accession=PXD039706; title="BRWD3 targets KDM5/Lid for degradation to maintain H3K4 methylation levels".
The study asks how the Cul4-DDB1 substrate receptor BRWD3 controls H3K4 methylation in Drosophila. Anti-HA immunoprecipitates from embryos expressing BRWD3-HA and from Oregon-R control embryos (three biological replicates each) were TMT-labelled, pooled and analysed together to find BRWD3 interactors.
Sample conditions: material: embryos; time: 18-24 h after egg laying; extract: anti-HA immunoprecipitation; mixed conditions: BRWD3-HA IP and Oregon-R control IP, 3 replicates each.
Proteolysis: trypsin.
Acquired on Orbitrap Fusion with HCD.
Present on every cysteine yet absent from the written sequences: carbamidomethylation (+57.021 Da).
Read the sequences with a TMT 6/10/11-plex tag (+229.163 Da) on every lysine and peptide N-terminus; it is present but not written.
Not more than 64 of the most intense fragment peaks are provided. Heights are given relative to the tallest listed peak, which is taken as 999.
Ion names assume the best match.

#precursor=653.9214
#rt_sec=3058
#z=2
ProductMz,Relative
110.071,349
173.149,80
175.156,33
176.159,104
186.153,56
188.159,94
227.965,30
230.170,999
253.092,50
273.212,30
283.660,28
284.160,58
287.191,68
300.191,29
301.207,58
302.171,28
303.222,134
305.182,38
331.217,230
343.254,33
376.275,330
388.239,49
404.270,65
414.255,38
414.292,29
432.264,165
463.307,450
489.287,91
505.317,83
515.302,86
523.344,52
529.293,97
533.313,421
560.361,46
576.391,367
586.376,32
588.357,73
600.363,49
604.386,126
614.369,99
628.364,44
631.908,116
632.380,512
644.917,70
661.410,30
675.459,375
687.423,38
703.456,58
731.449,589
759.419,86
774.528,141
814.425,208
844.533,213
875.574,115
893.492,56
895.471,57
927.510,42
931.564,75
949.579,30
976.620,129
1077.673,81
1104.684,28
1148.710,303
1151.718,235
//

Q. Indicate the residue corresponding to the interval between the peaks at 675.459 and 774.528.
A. Here the gap is 99.069, a match for valine (V) with its residue mass of 99.068.

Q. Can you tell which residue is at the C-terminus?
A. K = lysine.

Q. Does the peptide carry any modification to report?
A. None.

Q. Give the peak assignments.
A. 230.170 cleaved tag, 731.449 b5, 632.380 b4, 463.307 y2, 533.313 b3, 675.459 y4, 576.391 y3, 376.275 y1, 331.217 b1, 844.533 b6, 432.264 b2, 774.528 y5, 303.222 a1, 976.620 y7, 604.386 a4, 875.574 y6, 614.369 b4-H2O, 515.302 b3-H2O, 505.317 a3, 931.564 b7, 644.917 precursor-H2O^2, 404.270 a2, 703.456 a5, 284.160 int(TTV-H2O), 414.255 b2-H2O, 300.191 int(TVV), 302.171 int(TTV)

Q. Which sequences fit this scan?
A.
1. TTTVVISK | 99%

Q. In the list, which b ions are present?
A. b1, b2, b3, b4, b5, b6 and b7.

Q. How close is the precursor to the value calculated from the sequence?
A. The m/z calculates to 653.9210, so the error is +0.7 ppm.